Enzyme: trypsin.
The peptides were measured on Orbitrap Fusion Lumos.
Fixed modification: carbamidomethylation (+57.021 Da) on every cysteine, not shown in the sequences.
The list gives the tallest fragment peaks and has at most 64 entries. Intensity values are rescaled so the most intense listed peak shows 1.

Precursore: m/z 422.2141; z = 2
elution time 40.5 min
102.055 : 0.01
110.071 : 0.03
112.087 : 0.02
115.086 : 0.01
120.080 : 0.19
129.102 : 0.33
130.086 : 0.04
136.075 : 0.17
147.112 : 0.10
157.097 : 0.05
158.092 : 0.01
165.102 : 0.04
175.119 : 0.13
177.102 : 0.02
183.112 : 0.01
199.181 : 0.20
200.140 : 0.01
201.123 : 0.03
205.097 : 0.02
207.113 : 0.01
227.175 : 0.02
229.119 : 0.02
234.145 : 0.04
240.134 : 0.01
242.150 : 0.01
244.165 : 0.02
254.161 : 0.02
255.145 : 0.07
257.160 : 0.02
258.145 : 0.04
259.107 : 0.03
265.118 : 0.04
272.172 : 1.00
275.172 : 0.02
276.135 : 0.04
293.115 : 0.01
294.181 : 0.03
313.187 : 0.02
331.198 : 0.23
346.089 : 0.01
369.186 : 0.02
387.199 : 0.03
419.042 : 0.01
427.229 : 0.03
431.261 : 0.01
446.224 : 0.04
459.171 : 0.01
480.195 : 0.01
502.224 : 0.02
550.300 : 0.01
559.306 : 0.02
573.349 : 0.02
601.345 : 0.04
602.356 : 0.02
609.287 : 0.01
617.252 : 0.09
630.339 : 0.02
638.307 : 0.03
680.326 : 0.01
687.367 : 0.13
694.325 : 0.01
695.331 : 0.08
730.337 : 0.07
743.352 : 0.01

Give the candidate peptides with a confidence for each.
LLDDDPR
Assignment confidence: 99%

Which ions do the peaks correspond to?
mz,ion
175.119,y1
272.172,y2
387.199,y3
502.224,y4
617.252,y5
730.337,y6
227.175,b2
158.092,y1-17
254.161,y2-18
255.145,y2-17
369.186,y3-18
199.181,a2
201.123,LD-28 internal
229.119,LD internal
346.089,DDD internal
459.171,LDDD internal
112.087,R-17 immonium
Likely co-fragmented peptide: GVGAIDPSK [z=2] - y1 147.112, b2 157.097, y2 234.145, y3 331.198, y4 446.224, y5 559.306, y7 687.367